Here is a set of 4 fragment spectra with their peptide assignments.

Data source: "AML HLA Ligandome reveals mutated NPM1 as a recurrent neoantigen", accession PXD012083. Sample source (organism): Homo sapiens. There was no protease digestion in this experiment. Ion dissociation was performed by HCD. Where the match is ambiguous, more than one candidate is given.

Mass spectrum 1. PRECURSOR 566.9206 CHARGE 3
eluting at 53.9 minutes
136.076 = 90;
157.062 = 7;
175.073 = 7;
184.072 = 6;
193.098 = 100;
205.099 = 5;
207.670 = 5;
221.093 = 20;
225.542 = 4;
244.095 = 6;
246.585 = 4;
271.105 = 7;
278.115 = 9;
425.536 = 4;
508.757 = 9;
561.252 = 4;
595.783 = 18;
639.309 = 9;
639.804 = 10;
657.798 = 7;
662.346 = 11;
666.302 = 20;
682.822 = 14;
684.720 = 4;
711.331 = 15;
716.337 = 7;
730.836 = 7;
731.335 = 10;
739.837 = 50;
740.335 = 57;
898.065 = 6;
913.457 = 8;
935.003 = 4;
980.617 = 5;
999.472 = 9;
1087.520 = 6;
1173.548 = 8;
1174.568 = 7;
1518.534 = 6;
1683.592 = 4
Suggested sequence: GYGGSSSSSSYGSGRRF (90%)
Mods: none
Labelled peaks:
| m/z | ion |
|---|---|
| 136.076 | imm Y |
| 157.062 | int(SS-H2O) |
| 175.073 | int(SS) |
| 193.098 | a2 |
| 221.093 | b2 |
| 278.115 | b3 |
| 508.757 | y9++ |
| 561.252 | precursor-NH3+++ |
| 595.783 | y11++ |
| 639.309 | y12++ |
| 662.346 | y6-NH3 |
| 682.822 | y13++ |
| 711.331 | y14++ |
| 730.836 | y15-H2O++ |
| 731.335 | y15-NH3++ |
| 739.837 | y15++ |
| 740.335 | y15++ M+1 |
| 999.472 | y9-NH3 |
| 1173.548 | y11-NH3 |

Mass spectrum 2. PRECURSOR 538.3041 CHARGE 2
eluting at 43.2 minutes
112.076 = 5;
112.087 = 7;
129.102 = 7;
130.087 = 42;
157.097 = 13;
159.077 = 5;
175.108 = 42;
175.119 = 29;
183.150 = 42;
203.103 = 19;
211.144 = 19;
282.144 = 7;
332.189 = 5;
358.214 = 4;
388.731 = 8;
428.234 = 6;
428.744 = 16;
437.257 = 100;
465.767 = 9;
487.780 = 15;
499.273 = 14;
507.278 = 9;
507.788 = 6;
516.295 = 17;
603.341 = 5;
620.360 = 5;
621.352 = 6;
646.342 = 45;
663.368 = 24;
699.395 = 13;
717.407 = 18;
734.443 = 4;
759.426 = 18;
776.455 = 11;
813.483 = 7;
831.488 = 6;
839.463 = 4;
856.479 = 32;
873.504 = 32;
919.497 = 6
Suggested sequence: TTPIFANRR (99%)
Mods: none
Labelled peaks:
| m/z | ion |
|---|---|
| 112.087 | imm R-NH3 |
| 175.108 | a2 |
| 175.119 | y1 |
| 183.150 | int(PI-CO) |
| 203.103 | b2 |
| 211.144 | int(PI) |
| 282.144 | b3-H2O |
| 332.189 | y5++ |
| 358.214 | int(PIF) |
| 388.731 | y6++ |
| 428.234 | y3-NH3 |
| 428.744 | y7-NH3++ |
| 437.257 | y7++ |
| 487.780 | y8++ |
| 499.273 | y4-NH3 |
| 646.342 | y5-NH3 |
| 663.368 | y5 |
| 699.395 | int(PIFANR) |
| 759.426 | y6-NH3 |
| 776.455 | y6 |
| 856.479 | y7-NH3 |
| 873.504 | y7 |

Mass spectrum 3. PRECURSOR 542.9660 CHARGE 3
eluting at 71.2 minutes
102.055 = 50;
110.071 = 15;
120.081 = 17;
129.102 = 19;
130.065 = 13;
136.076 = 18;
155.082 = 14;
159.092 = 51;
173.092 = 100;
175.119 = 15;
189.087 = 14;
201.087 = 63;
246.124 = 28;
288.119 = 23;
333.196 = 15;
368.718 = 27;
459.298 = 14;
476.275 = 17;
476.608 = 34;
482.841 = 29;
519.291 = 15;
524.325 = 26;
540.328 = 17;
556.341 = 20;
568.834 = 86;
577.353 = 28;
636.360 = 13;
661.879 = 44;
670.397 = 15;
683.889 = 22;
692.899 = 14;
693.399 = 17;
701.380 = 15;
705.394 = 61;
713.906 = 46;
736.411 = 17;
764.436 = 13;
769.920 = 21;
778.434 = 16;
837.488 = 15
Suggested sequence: AESWGTGRAVARIPR (90%)
Mods: none
Labelled peaks:
| m/z | ion |
|---|---|
| 102.055 | imm E |
| 159.092 | imm W |
| 173.092 | a2 |
| 175.119 | y1 |
| 201.087 | b2 |
| 288.119 | b3 |
| 476.275 | y13+++ |
| 519.291 | y14+++ |
| 524.325 | y4-NH3 |
| 540.328 | y10-NH3++ |
| 568.834 | y11-NH3++ |
| 577.353 | y11++ |
| 661.879 | y12-NH3++ |
| 670.397 | y12++ |
| 705.394 | y13-NH3++ |
| 713.906 | y13++ |
| 769.920 | y14-NH3++ |
| 778.434 | y14++ |

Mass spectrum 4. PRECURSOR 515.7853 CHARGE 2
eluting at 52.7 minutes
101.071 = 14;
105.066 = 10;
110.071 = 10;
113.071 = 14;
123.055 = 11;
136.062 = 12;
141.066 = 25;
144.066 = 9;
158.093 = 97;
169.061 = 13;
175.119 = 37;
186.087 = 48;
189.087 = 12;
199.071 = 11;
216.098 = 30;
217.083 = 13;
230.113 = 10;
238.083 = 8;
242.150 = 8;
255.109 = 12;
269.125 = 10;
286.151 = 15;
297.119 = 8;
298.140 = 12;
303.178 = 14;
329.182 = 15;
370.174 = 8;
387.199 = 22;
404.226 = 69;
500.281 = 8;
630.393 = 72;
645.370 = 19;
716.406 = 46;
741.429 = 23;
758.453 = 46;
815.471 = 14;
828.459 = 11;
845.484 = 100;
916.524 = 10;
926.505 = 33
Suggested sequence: NASQLITQR (99%)
Mods: none
Labelled peaks:
| m/z | ion |
|---|---|
| 101.071 | imm Q |
| 158.093 | a2 |
| 169.061 | b2-NH3 |
| 175.119 | y1 |
| 186.087 | b2 |
| 216.098 | int(SQ) |
| 230.113 | int(TQ) |
| 242.150 | int(QL) |
| 255.109 | b3-H2O |
| 286.151 | y2-NH3 |
| 303.178 | y2 |
| 329.182 | int(SQL) |
| 387.199 | y3-NH3 |
| 404.226 | y3 |
| 500.281 | y4-NH3 |
| 630.393 | y5 |
| 741.429 | y6-NH3 |
| 758.453 | y6 |
| 828.459 | y7-NH3 |
| 845.484 | y7 |
| 916.524 | y8 |